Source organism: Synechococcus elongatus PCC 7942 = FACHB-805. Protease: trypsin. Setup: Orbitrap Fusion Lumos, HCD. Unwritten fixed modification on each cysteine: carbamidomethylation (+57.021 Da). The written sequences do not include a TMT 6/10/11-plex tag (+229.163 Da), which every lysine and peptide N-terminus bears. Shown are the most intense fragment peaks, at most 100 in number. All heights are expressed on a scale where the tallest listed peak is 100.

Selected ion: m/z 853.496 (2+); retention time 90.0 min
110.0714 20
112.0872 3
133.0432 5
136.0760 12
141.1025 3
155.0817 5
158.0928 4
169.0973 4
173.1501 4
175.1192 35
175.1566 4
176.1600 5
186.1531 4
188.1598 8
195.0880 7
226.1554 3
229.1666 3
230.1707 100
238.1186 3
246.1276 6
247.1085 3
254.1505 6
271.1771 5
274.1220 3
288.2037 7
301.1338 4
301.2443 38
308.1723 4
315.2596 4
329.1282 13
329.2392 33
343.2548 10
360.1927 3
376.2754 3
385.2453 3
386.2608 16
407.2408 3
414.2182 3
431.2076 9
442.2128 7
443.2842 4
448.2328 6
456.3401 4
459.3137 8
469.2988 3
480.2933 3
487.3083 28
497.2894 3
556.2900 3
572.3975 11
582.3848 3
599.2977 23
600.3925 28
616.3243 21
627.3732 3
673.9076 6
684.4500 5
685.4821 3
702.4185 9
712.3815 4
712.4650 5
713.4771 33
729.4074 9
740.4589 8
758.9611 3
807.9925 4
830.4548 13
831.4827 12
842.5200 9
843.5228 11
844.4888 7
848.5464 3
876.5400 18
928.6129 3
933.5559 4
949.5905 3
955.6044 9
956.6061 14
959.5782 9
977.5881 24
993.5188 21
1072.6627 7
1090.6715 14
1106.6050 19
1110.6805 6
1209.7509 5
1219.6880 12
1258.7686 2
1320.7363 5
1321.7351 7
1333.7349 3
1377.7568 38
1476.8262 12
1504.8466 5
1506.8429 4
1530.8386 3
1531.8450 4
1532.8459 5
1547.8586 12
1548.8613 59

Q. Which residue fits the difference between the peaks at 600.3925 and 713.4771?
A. The separation is 113.0846, consistent with leucine or isoleucine (L/I) at residue mass 113.0841.

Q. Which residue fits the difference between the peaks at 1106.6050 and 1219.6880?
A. The match is leucine or isoleucine (L/I): gap 113.0830, residue mass 113.0841.

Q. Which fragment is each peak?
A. imm. R-NH3 112.0872, imm. C(cam) 133.0432, imm. Y 136.0760, PA-CO internal 141.1025, y1-NH3+ 158.0928, PA internal 169.0973, y1+ 175.1192, intact tag 230.1707, CL-CO internal 246.1276, y2-NH3+ 271.1771, CL internal 274.1220, y2+ 288.2037, a1+ 301.2443, PAC internal 329.1282, b1+ 329.2392, GTLL internal 385.2453, b2+ 386.2608, y3-NH3+ 431.2076, LPAC internal 442.2128, y3+ 448.2328, a3+ 459.3137, b3-H2O+ 469.2988, b3+ 487.3083, a4+ 572.3975, b4-H2O+ 582.3848, y5-NH3+ 599.2977, b4+ 600.3925, y5+ 616.3243, a5+ 685.4821, y6-NH3+ 712.3815, b5+ 713.4771, y6+ 729.4074, y7+ 830.4548, precursor-H2O++ 844.4888, a6+ 848.5464, b6+ 876.5400, a7+ 949.5905, b7-H2O+ 959.5782, b7+ 977.5881, y8+ 993.5188, b8-H2O+ 1072.6627, b8+ 1090.6715, y9+ 1106.6050, y10+ 1219.6880, b10+ 1258.7686, y11+ 1320.7363, y11+ iso1 1321.7351, y12+ 1377.7568

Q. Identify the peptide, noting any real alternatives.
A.
* VGTLLYTLPACLR: confident, 99%